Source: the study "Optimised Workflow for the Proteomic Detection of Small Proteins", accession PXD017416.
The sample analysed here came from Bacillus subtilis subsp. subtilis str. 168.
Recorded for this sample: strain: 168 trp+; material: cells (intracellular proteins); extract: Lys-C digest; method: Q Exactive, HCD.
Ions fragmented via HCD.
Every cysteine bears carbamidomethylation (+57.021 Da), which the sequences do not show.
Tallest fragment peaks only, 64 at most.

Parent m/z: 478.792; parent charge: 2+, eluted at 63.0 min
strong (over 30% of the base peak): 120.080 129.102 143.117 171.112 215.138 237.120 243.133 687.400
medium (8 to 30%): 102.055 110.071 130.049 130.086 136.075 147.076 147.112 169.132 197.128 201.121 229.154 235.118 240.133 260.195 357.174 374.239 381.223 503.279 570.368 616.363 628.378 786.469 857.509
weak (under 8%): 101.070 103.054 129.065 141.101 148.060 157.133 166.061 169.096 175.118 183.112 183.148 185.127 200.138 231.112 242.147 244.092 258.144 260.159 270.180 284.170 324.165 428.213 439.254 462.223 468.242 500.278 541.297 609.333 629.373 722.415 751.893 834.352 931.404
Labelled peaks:
y1: 147.112
y2: 260.195
y3: 374.239
y4: 503.279
y5: 616.363
y6: 687.400
y7: 786.469
y8: 857.509
b2: 171.112
b3: 270.180
y1-H2O: 129.102
y1-NH3: 130.086
a2: 143.117
int AVA: 242.147
int IEN: 357.174
int AIEN: 428.213
immonium E: 102.055
Suggested sequence: VAVAIENLK
P(correct): 99%
Close rivals: n/a
Matched intensity: 39%
Bonds covered: 8 of 8
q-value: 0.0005
Neutral mass: 955.569 Da
Cleavage: one end was not made by the enzyme